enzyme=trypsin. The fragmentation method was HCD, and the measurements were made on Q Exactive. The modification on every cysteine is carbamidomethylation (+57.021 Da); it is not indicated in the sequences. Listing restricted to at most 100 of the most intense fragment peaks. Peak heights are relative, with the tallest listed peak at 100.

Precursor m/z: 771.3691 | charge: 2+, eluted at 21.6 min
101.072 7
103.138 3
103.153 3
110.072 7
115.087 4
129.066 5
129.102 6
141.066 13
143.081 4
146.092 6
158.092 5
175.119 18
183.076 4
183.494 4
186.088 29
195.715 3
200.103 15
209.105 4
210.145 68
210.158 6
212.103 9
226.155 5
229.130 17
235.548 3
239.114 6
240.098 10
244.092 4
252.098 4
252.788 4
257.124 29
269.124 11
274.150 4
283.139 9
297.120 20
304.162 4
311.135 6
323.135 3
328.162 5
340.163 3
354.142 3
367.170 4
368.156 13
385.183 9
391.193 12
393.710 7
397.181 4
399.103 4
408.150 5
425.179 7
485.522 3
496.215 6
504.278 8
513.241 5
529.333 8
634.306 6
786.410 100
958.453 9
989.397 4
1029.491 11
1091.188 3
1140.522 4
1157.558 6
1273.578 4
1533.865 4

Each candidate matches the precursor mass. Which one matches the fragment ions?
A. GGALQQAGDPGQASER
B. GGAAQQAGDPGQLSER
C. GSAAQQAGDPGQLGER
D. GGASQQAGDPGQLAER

GGAAQQAGDPGQLSER, candidate B. Matched b and y ion counts: 4 for A, 12 for B, 2 for C and 3 for D.

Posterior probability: 99%
Fragment matches:
y1: 175.12
y2: 304.16
y3: 391.19
y4: 504.28
y7: 786.41
y9: 958.45
y10: 1029.49
y11: 1157.56
b3: 186.09
b4: 257.12
b5: 385.18
b6: 513.24
y11-17: 1140.52
y12-18^2+: 634.31
b4-18: 239.11
b5-18: 367.17
b5-17: 368.16
b6-17: 496.22
a3: 158.09
a4: 229.13
int. AA-28: 115.09
int. GA: 129.07
int. AA: 143.08
int. AQ: 200.10
int. AGD: 244.09
int. PGQ: 283.14
int. AQQ: 328.16
imm. Q: 101.07